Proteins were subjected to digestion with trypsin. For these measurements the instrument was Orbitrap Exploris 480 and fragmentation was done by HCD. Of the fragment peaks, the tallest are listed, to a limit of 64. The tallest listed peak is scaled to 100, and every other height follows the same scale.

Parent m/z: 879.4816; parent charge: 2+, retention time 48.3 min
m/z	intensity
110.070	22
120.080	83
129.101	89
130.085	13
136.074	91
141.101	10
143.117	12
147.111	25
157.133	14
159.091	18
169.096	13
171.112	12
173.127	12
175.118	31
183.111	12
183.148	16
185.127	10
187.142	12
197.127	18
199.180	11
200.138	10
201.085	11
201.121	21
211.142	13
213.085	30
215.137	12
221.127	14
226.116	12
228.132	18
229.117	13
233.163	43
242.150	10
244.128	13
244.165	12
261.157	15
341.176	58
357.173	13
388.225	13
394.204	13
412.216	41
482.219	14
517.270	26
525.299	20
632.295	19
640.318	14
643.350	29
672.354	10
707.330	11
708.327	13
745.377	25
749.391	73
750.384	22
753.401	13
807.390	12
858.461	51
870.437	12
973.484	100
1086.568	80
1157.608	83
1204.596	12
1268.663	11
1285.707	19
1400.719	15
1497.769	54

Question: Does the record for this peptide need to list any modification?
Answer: None to report.

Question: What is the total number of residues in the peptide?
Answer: A total of 16 residues.

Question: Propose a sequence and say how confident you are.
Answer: FLPDKAIDLIDEAAAR
ID confidence: fairly confident

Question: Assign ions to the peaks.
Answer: 120.080 is imm F, 157.133 is int(AI-CO), 175.118 is y1+, 183.148 is int(LP-CO), 185.127 is int(AI), 200.138 is int(KA), 201.085 is int(EA), 201.121 is int(ID-CO), 211.142 is int(LP), 213.085 is int(PD), 229.117 is int(ID), 233.163 is a2+, 244.128 is int(DK), 261.157 is b2+, 341.176 is int(PDK), 388.225 is y4+, 412.216 is int(PDKA), 517.270 is y5+, 525.299 is int(PDKAI), 632.295 is y6+, 643.350 is y12++, 745.377 is y7+, 749.391 is y14++, 858.461 is y8+, 973.484 is y9+, 1086.568 is y10+, 1157.608 is y11+, 1268.663 is y12-NH3+, 1285.707 is y12+, 1400.719 is y13+, 1497.769 is y14+

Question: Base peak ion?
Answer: At m/z 973.484 the ion is y9+, which denotes the last 9 residues (DLIDEAAAR), charge 1+.

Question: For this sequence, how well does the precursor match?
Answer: Error in ppm: +7.2 (calculated m/z 879.4753).

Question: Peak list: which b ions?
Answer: b2.

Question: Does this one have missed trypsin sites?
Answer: 1 altogether: after K5.